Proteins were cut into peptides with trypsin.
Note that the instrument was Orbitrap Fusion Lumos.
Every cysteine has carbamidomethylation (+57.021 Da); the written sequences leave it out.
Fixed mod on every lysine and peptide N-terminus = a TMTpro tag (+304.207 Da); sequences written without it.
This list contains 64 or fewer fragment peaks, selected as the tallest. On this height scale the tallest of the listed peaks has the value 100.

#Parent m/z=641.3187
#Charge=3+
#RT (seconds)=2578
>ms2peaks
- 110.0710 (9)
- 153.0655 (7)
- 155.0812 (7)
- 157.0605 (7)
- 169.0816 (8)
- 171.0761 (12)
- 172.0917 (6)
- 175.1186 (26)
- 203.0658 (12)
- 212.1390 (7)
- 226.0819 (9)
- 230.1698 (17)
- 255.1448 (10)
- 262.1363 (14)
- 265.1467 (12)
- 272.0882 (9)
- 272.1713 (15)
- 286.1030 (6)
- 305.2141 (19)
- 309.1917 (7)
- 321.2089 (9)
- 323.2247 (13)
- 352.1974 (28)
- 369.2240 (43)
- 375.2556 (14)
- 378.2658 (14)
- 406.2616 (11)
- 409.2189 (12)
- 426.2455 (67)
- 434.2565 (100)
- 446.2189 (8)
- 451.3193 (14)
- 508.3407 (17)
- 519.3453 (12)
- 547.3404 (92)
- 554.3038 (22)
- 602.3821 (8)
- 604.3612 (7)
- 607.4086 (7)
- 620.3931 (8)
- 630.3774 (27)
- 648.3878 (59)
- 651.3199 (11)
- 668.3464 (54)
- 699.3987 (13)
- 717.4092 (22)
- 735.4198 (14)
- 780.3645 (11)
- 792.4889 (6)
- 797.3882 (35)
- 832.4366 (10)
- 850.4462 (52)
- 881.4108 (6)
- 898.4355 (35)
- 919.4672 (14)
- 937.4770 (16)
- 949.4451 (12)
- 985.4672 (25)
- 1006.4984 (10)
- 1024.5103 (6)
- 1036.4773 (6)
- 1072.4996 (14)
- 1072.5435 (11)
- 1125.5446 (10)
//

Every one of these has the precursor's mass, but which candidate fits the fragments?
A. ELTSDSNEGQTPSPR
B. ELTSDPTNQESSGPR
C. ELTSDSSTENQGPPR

Answer: C

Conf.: 99%
Peaks accounted for:
155.0812 internal GP
175.1186 y1
203.0658 internal SD
255.1448 y2-NH3
272.1713 y2
305.2141 whole tag
352.1974 y3-NH3
369.2240 y3
406.2616 a1
409.2189 y4-NH3
426.2455 y4
434.2565 b1
519.3453 a2
547.3404 b2
554.3038 y5
620.3931 a3
630.3774 b3-H2O
648.3878 b3
651.3199 y6-NH3
668.3464 y6
717.4092 b4-H2O
735.4198 b4
780.3645 y7-NH3
797.3882 y7
832.4366 b5-H2O
850.4462 b5
881.4108 y8-NH3
898.4355 y8
919.4672 b6-H2O
937.4770 b6
985.4672 y9
1006.4984 b7-H2O
1024.5103 b7
1072.4996 y10